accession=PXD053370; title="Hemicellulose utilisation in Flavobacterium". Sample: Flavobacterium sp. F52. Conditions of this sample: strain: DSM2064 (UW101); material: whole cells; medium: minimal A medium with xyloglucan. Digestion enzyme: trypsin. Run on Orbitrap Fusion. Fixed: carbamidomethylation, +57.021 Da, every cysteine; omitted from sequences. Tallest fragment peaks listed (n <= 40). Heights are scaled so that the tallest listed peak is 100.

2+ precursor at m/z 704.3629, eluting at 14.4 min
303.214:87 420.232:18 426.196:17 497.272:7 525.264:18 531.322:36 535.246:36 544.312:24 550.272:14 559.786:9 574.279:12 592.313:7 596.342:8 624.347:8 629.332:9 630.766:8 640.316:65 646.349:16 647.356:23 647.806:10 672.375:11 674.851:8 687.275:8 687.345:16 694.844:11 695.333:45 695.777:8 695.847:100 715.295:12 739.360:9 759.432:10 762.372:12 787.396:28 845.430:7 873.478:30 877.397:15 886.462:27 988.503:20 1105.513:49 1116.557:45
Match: KYQDNIDIDKR, 99%
Mods: none | Measured neutral mass: 1406.711 Da | Residues the ladder does not order: I8-D9, K10-R11
Fragment matches: 303.214 = y2, 531.322 = y4, 646.349 = y5, 759.432 = y6, 873.478 = y7, 988.503 = y8, 1116.557 = y9, 640.316 = y10^2, 535.246 = b4, 762.372 = b6, 877.397 = b7, 1105.513 = b9, 629.332 = y5-NH3, 550.272 = y9-NH3^2, 695.847 = p-NH3^2